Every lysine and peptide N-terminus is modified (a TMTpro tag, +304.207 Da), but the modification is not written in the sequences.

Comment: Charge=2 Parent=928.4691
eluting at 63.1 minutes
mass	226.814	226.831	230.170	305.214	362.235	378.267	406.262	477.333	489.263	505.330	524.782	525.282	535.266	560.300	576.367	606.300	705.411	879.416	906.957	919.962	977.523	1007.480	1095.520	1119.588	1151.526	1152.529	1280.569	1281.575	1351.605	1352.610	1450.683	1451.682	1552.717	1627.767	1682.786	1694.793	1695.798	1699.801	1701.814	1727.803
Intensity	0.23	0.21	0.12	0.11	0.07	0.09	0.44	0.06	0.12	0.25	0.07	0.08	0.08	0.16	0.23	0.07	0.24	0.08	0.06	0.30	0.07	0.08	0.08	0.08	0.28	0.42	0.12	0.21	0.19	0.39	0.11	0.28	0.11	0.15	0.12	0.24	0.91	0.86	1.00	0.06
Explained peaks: 305.214 intact tag; 378.267 a1; 406.262 b1; 477.333 a2; 505.330 b2; 535.266 y5; 576.367 b3; 606.300 y6; 705.411 b4; 879.416 y9; 919.962 parent-17^2; 977.523 b8; 1007.480 y11; 1119.588 b10; 1151.526 y13; 1280.569 y14; 1351.605 y15; 1450.683 y16
Proposed peptide: TVAEGSGAAAMAAAMSR
Confidence: confident
Modified residues: only the fixed ones | Molecular formula: C69[13C]7H131N21[15N]2O26S2 | Precursor error: -0.9 ppm | Measured neutral mass: 1854.924 Da | Residues whose order the peaks leave open: G5-S6, G7-A8, A13-R17

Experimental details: Organism(s): Bdellovibrio bacteriovorus HD100. Conditions of this sample: strain: HD100 and K-12 MG1655; material: cell pellet; genotype: wild type; medium: Ca/HEPES buffer. Peptides were produced with trypsin as the protease. Instrument of acquisition: Orbitrap Fusion Lumos.